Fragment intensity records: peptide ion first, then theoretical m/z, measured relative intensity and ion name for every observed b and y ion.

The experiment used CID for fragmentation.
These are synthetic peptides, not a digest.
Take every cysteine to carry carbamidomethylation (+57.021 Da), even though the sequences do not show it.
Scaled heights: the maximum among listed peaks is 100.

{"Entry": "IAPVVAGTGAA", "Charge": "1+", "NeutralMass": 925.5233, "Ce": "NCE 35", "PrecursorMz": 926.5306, "mz_array": [447.220, 480.318, 546.288, 551.355, 608.377, 709.424, 742.409, 766.446, 813.446, 837.483], "intensity_array": [4, 5, 9, 15, 7, 16, 55, 27, 2, 100], "ion": ["y6", "b5", "y7", "b6", "b7", "b8", "y9", "b9", "y10", "b10"]}

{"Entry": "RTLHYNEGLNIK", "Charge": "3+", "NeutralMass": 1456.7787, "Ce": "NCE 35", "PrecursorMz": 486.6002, "mz_array": [147.113, 244.166, 254.653, 258.156, 260.197, 336.185, 371.240, 374.240, 393.206, 394.219, 457.728, 475.751, 508.299, 542.780, 544.345, 599.802, 600.822, 651.346, 656.344, 671.362, 673.388, 785.405, 787.431, 950.494], "intensity_array": [4, 2, 28, 1, 4, 19, 23, 6, 36, 4, 34, 24, 100, 14, 37, 76, 8, 1, 21, 9, 33, 2, 46, 11], "ion": ["y1", "y4++", "b4++", "b2", "y2", "b5++", "b3", "y3", "b6++", "y7++", "b7++", "y8++", "b4", "b9++", "y5", "b10++", "y10++", "y11++", "b11++", "b5", "y6", "b6", "y7", "y8"]}

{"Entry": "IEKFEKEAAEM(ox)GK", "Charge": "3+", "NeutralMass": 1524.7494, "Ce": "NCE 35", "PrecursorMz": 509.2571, "mz_array": [204.134, 243.134, 276.128, 311.647, 351.170, 371.229, 388.221, 440.216, 452.742, 480.212, 488.261, 518.297, 523.779, 551.249, 578.271, 588.301, 622.286, 642.319, 647.340, 661.818, 690.329, 706.840, 751.329, 775.435, 879.424, 1155.535], "intensity_array": [2, 15, 3, 1, 9, 3, 9, 10, 20, 10, 100, 3, 2, 21, 47, 4, 28, 96, 8, 9, 3, 59, 14, 10, 2, 2], "ion": ["y2", "b2", "y5++", "y6++", "y3", "b3", "b6++", "y8++", "b7++", "y4", "b8++", "b4", "b9++", "y5", "y10++", "b10++", "y6", "y11++", "b5", "b11++", "b12++", "y12++", "y7", "b6", "y8", "y10"]}

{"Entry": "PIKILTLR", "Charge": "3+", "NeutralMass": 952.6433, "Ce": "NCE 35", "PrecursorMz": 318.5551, "mz_array": [175.119, 195.129, 211.144, 226.665, 251.671, 283.207, 288.203, 333.731, 339.239, 372.261, 389.251, 390.273, 428.803, 452.323, 502.335, 615.419], "intensity_array": [9, 7, 9, 9, 7, 39, 39, 2, 7, 26, 100, 22, 61, 9, 15, 11], "ion": ["y1", "y3++", "b2", "b4++", "y4++", "b5++", "y2", "b6++", "b3", "y6++", "y3", "b7++", "y7++", "b4", "y4", "y5"]}

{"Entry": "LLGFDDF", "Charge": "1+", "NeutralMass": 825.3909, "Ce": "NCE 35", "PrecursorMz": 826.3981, "mz_array": [281.113, 284.197, 396.140, 431.265, 543.209, 546.292, 600.230, 661.319, 713.314], "intensity_array": [8, 8, 12, 7, 22, 73, 100, 91, 37], "ion": ["y2", "b3", "y3", "b4", "y4", "b5", "y5", "b6", "y6"]}